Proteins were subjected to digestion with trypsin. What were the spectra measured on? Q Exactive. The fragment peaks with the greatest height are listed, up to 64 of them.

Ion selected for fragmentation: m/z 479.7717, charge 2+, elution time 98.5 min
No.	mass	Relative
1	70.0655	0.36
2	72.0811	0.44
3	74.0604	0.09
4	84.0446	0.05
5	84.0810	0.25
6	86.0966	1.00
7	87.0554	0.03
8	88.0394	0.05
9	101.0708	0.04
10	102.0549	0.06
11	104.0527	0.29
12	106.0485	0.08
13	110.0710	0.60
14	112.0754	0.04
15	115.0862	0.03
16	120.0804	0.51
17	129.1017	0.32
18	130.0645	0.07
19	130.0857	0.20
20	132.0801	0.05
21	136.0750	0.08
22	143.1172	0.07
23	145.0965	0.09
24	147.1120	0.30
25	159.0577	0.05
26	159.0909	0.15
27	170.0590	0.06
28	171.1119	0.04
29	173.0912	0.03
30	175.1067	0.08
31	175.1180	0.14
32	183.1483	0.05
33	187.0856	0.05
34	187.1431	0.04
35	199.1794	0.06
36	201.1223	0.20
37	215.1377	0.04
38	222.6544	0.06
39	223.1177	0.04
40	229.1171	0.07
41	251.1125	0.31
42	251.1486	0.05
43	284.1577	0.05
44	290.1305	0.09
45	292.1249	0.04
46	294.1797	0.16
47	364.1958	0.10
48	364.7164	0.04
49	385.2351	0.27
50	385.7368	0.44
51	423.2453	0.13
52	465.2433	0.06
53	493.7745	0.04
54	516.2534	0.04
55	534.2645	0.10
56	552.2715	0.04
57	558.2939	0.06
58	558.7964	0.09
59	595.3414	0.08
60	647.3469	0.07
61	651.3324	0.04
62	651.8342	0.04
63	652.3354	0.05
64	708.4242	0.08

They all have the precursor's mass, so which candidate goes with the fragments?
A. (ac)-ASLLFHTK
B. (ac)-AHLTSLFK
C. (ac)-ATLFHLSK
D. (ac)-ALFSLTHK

B.

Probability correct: 99%
Peak annotations: 147.11 -> y1, 294.18 -> y2, 595.34 -> y5, 708.42 -> y6, 423.25 -> y7^2, 251.11 -> b2, 364.20 -> b3, 465.24 -> b4, 552.27 -> b5, 129.10 -> y1-H2O, 130.09 -> y1-NH3, 534.26 -> b5-H2O, 647.35 -> b6-H2O, 223.12 -> a2, 187.14 -> int. LT-CO, 201.12 -> int. SL, 215.14 -> int. LT, 251.15 -> int. HL, 74.06 -> T immonium, 84.08 -> K-NH3 immonium, 86.10 -> L/I immonium, 110.07 -> H immonium, 120.08 -> F immonium